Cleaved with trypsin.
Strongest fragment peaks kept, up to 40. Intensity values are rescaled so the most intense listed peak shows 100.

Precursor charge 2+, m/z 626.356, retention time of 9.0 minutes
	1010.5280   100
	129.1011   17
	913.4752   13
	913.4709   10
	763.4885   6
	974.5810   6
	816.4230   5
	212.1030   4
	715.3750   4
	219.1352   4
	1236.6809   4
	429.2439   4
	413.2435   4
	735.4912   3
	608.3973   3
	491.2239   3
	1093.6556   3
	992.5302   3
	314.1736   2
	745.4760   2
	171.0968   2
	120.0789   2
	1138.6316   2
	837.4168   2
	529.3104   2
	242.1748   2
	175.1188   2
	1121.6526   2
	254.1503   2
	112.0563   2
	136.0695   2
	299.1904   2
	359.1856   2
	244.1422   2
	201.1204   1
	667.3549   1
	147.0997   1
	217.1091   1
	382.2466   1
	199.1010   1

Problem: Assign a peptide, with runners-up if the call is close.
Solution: LKPPTGEGLPSR
Assignment confidence: high

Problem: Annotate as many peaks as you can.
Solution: y1 = 175.1188, y5 = 529.3104, y7 = 715.3750, y8 = 816.4230, y9 = 913.4752, y10 = 1010.5280, y11 = 1138.6316, y2-H2O = 244.1422

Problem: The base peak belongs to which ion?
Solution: The signal at m/z 1010.5280 corresponds to y10, namely the last 10 residues (PPTGEGLPSR), charge 1+.

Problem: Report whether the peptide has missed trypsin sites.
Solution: No, none.

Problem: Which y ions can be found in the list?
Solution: y1, y5, y7, y8, y9, y10 and y11.

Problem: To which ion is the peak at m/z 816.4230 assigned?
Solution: The m/z 816.4230 peak is y8, meaning the last 8 residues (TGEGLPSR), charge 1+.